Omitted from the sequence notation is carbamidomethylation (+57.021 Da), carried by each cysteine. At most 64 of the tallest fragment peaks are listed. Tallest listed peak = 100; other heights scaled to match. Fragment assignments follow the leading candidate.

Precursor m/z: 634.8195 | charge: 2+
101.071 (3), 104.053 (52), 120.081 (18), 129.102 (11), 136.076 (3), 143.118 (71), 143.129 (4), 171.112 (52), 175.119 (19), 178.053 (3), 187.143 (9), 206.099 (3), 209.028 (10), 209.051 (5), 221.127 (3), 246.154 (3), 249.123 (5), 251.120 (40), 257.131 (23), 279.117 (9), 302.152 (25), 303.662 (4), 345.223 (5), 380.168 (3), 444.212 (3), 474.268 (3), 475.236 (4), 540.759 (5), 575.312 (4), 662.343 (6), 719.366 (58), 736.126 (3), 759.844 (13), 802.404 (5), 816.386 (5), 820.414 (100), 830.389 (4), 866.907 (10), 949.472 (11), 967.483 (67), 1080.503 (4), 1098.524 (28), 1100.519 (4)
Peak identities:
y1 175.12
y2 246.15
y3 345.22
y4 474.27
y5 575.31
y6 662.34
y7 719.37
y8 820.41
y9 967.48
y10 1098.52
b2 171.11
b3 302.15
y8-H2O 802.40
y9-H2O 949.47
y9-H2O^2 475.24
y10-H2O 1080.50
y10-H2O^2 540.76
a2 143.12
internal FT-CO 221.13
internal FT 249.12
internal MF-CO 251.12
internal MF 279.12
imm. M 104.05
imm. F 120.08
Assignment: AVMFTGSTEVAR (0.99)
PTMs: none
Theoretical neutral mass: 1267.6231 Da
Cleavages seen: 10 of 11
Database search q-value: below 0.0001
Order not shown by the fragments: A1-V2

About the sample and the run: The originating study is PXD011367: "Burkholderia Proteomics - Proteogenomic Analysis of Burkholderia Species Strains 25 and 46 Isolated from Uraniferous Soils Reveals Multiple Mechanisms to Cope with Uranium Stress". Sample origin: Burkholderia sp. H5.7(2011). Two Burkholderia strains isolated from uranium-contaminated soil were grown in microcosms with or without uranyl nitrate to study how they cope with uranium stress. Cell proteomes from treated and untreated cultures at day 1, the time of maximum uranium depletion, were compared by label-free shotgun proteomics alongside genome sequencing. The sample: strain: SRS-46; genome: SAMN08567954; material: cells; treatment: uranyl nitrate; dose: 1000 µM uranium; time: 1 day; medium: 4 M medium with 0.04% yeast extract. Digestion protease: trypsin. The experiment used Q Exactive as its mass spectrometer.